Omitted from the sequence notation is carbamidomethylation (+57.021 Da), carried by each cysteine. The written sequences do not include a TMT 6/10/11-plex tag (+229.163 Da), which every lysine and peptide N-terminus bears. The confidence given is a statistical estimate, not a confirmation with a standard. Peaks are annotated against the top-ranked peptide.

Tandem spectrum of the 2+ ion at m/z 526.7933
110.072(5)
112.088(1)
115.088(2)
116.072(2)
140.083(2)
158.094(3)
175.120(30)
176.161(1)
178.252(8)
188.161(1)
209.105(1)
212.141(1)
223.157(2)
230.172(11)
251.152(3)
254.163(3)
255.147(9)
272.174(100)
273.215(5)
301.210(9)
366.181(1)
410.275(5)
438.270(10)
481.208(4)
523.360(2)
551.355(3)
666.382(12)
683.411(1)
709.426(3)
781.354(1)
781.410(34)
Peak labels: {"175.120": "y1 +R", "272.174": "y2 +P", "301.210": "b1 +A", "438.270": "b2 +H", "551.355": "b3 +L", "666.382": "b4 +D", "781.410": "b5 +D", "158.094": "y1-NH3", "254.163": "y2-H2O", "255.147": "y2-NH3", "273.215": "a1", "410.275": "a2", "523.360": "a3", "223.157": "int(HL-CO)", "251.152": "int(HL)", "366.181": "int(HLD)", "481.208": "int(HLDD)", "110.072": "H immonium", "112.088": "R-NH3 immonium", "230.172": "intact tag"}
Top candidate: AHLDDPR
Confidence in the match: 99%
Modifications: only the fixed ones
Theoretical neutral mass: 1051.5613 Da
Precursor mass error: +10.2 ppm
Matched intensity: 92%
Bonds covered: 6 of 6
Protein match: Hydrolase, TatD family (Dhaf_0068, B8FY32)
Protein positions: 7-13
Taxon: Desulfitobacterium hafniense
Neutral mass: 1051.572 Da
Specificity: one end was not made by the enzyme
Stretches of unproven order: none

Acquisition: Taxon: Desulfitobacterium hafniense DCB-2. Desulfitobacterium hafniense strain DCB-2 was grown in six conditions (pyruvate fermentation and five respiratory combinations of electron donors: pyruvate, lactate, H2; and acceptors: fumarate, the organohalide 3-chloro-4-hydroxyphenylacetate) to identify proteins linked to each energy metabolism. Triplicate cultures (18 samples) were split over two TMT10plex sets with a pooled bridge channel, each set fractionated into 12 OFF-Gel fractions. The sample: strain: DCB-2; material: cells; extract: OFF-Gel peptide fraction; fraction: 04. Digested with trypsin. Note that the data were acquired on Orbitrap Fusion Lumos with HCD fragmentation.